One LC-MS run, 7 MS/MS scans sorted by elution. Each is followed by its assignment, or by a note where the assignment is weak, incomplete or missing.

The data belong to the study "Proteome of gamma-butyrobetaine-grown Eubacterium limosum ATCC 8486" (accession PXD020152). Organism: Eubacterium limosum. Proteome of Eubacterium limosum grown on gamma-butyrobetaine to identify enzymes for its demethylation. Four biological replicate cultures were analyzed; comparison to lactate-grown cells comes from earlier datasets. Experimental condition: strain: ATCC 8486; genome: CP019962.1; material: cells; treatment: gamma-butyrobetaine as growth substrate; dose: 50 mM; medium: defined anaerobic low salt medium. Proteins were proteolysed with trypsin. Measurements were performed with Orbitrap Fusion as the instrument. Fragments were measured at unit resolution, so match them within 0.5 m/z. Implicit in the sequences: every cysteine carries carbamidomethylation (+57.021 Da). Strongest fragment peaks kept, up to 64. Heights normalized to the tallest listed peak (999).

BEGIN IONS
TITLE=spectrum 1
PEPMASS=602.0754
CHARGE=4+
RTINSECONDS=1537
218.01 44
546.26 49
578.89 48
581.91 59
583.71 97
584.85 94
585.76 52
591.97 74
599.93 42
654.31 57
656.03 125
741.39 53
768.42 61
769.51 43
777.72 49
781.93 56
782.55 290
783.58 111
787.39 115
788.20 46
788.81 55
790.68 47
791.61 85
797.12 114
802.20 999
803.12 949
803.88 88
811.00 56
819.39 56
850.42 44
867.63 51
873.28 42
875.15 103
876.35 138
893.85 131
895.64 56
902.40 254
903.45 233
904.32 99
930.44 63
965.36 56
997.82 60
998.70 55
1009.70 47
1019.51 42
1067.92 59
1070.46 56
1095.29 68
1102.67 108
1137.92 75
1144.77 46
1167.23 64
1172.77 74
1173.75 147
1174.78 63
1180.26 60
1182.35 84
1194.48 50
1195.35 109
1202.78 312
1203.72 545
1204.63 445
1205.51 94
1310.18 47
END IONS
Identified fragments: none
Suggested sequence: unidentified

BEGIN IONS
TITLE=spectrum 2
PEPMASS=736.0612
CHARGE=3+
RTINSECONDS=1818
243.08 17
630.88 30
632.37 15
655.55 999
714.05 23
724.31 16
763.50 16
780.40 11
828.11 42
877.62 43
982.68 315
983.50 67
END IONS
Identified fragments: [(714.05, "y12++"), (828.11, "y14++"), (877.62, "y15++"), (982.68, "y17++"), (655.55, "y17+++"), (243.08, "b2"), (780.40, "b7")]
Suggested sequence: LEPIVEVYNPEGEKVTYVK, probability 90%

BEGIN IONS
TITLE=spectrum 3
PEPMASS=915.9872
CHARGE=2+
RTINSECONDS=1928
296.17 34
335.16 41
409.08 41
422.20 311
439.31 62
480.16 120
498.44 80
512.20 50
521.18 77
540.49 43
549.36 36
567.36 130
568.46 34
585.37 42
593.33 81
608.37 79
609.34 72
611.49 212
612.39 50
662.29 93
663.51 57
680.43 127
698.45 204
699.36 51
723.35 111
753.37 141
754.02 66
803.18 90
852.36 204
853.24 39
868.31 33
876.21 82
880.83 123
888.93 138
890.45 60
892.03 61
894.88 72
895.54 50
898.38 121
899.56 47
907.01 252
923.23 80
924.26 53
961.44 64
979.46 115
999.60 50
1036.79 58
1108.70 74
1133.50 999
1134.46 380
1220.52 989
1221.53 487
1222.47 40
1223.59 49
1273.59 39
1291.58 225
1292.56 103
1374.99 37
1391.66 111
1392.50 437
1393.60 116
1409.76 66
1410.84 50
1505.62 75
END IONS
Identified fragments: [(335.16, "y2"), (422.20, "y3"), (521.18, "y4"), (608.37, "y5"), (723.35, "y6"), (852.36, "y7"), (923.23, "y8"), (1133.50, "y10"), (567.36, "y10++"), (1220.52, "y11"), (1291.58, "y12"), (1392.50, "y13"), (1505.62, "y14"), (753.37, "y14++"), (803.18, "y15++"), (439.31, "b4"), (540.49, "b5"), (611.49, "b6"), (698.45, "b7"), (1108.70, "b11"), (1223.59, "b12"), (1409.76, "b14"), (1273.59, "y12-H2O"), (593.33, "b6-H2O"), (680.43, "b7-H2O"), (907.01, "precursor-H2O++"), (612.39, "b6 13C"), (699.36, "b7 13C"), (853.24, "y7 13C"), (924.26, "y8 13C"), (1134.46, "y10 13C"), (1221.53, "y11 13C"), (1292.56, "y12 13C"), (1393.60, "y13 13C"), (1410.84, "b14 13C")]
Suggested sequence: ILVITASPLAEDSVSCR, probability 99%

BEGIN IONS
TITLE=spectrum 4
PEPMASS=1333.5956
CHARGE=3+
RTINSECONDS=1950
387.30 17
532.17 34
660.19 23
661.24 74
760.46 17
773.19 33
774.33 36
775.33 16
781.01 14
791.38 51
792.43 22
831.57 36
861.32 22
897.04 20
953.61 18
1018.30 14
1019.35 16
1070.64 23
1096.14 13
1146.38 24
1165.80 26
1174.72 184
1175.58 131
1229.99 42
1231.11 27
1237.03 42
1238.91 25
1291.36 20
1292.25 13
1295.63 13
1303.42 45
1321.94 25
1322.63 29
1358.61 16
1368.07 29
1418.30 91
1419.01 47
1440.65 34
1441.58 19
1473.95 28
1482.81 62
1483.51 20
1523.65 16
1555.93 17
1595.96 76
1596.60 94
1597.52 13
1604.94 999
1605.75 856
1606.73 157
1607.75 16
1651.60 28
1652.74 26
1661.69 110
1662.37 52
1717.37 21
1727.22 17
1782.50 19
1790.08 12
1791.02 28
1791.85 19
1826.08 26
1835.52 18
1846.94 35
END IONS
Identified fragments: [(1661.69, "y15"), (831.57, "y15++"), (1174.72, "y21++"), (1238.91, "y22++"), (1303.42, "y23++"), (1418.30, "y25++"), (1482.81, "y26++"), (1604.94, "y28++"), (791.38, "b6"), (1651.60, "b13"), (1596.60, "y28-NH3++"), (532.17, "b4-NH3"), (660.19, "b5-H2O"), (661.24, "b5-NH3"), (774.33, "b6-NH3"), (1146.38, "b9-H2O"), (775.33, "b6-NH3 13C"), (792.43, "b6 13C"), (1652.74, "b13 13C")]
Suggested sequence: QYQEEIPFETEEQPTDELMTGEEEEVQKGENGQK, probability 90%

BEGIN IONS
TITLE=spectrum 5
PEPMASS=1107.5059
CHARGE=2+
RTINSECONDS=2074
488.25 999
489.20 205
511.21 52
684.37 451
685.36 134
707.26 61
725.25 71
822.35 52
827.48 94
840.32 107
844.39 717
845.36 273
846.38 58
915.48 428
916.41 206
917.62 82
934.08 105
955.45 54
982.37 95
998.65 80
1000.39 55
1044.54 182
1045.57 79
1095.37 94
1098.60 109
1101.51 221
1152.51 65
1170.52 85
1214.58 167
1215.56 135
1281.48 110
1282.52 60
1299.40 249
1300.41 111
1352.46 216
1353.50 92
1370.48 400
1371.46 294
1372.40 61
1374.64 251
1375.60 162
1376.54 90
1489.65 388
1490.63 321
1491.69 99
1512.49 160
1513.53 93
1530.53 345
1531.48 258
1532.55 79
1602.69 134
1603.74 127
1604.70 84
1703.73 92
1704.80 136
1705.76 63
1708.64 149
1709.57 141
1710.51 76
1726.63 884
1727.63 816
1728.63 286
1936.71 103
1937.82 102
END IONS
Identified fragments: [(488.25, "y4"), (684.37, "y6"), (844.39, "y7"), (915.48, "y8"), (1044.54, "y9"), (1101.51, "y10"), (1214.58, "y11"), (1374.64, "y12"), (1489.65, "y13"), (1602.69, "y14"), (1703.73, "y15"), (934.08, "y16++"), (998.65, "y17++"), (511.21, "b4"), (725.25, "b6"), (840.32, "b7"), (1000.39, "b8"), (1170.52, "b10"), (1299.40, "b11"), (1370.48, "b12"), (1530.53, "b13"), (1726.63, "b15"), (1936.71, "b17"), (707.26, "b6-H2O"), (822.35, "b7-H2O"), (982.37, "b8-H2O"), (1095.37, "b9-H2O"), (1152.51, "b10-H2O"), (1281.48, "b11-H2O"), (1352.46, "b12-H2O"), (1512.49, "b13-H2O"), (1708.64, "b15-H2O"), (1098.60, "precursor-H2O++"), (489.20, "y4 13C"), (685.36, "y6 13C"), (845.36, "y7 13C"), (916.41, "y8 13C"), (1045.57, "y9 13C"), (1215.56, "y11 13C"), (1282.52, "b11-H2O 13C"), (1300.41, "b11 13C"), (1353.50, "b12-H2O 13C"), (1371.46, "b12 13C"), (1375.60, "y12 13C"), (1490.63, "y13 13C"), (1513.53, "b13-H2O 13C"), (1531.48, "b13 13C"), (1603.74, "y14 13C"), (1709.57, "b15-H2O 13C"), (1727.63, "b15 13C"), (1937.82, "b17 13C")]
Suggested sequence: MSEYTLDCLGEACPVPLMK, probability 99%

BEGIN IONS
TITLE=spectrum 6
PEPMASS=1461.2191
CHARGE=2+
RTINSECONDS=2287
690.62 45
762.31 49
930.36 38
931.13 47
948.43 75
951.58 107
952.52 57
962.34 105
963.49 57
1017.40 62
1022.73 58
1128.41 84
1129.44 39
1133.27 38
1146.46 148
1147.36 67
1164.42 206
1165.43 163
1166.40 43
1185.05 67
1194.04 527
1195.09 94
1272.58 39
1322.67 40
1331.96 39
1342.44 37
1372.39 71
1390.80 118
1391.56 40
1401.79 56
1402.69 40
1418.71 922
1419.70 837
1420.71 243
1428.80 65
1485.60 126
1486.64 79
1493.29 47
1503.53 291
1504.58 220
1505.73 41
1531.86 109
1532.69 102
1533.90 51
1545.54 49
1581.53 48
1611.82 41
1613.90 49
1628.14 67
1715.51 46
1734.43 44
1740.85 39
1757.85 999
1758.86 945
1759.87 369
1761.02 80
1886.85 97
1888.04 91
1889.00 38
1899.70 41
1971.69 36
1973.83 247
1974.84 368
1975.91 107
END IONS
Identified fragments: [(690.62, "y6"), (951.58, "y9"), (1022.73, "y10"), (1418.71, "y14"), (1531.86, "y15"), (1757.85, "y17"), (1886.85, "y18"), (1973.83, "y19"), (1194.04, "y23++"), (762.31, "b7"), (948.43, "b9"), (1164.42, "b11"), (1503.53, "b14"), (1899.70, "b18"), (1401.79, "y14-NH3"), (1740.85, "y17-NH3"), (930.36, "b9-H2O"), (1017.40, "b10-H2O"), (1146.46, "b11-H2O"), (1372.39, "b13-H2O"), (1485.60, "b14-H2O"), (952.52, "y9 13C"), (1147.36, "b11-H2O 13C"), (1165.43, "b11 13C"), (1402.69, "y14-NH3 13C"), (1419.70, "y14 13C"), (1486.64, "b14-H2O 13C"), (1504.58, "b14 13C"), (1532.69, "y15 13C"), (1758.86, "y17 13C"), (1888.04, "y18 13C"), (1974.84, "y19 13C")]
Suggested sequence: GEGYEPESVSEPELPGNQAGGFGLFIIK, probability 90%

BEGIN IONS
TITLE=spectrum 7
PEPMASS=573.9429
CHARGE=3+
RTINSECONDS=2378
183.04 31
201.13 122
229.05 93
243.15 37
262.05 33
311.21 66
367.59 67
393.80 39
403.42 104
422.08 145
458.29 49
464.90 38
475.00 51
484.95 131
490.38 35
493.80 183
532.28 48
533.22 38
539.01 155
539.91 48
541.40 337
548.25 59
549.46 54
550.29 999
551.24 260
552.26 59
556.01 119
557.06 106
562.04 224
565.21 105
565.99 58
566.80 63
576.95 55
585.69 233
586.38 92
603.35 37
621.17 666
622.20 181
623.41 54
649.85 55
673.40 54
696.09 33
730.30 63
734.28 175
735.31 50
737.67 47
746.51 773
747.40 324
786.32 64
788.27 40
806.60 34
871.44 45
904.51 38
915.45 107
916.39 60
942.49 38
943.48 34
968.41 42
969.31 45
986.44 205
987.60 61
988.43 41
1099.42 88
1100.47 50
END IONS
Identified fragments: [(262.05, "y2"), (422.08, "y3"), (621.17, "y5"), (311.21, "y5++"), (734.28, "y6"), (367.59, "y6++"), (403.42, "y7++"), (746.51, "y13++"), (229.05, "b2"), (786.32, "b7"), (393.80, "b7++"), (915.45, "b8"), (458.29, "b8++"), (986.44, "b9"), (493.80, "b9++"), (1099.42, "b10"), (585.69, "b11++"), (649.85, "b12++"), (788.27, "y7-NH3"), (968.41, "b9-H2O"), (484.95, "b9-H2O++"), (541.40, "b10-H2O++"), (201.13, "a2"), (550.29, "b10++ or y4"), (565.21, "y10-NH3++ or y10-H2O++"), (622.20, "y5 13C"), (735.31, "y6 13C"), (987.60, "b9 13C"), (1100.47, "b10 13C")]
Suggested sequence: DLTDEVIEAIAQCDK, probability 99%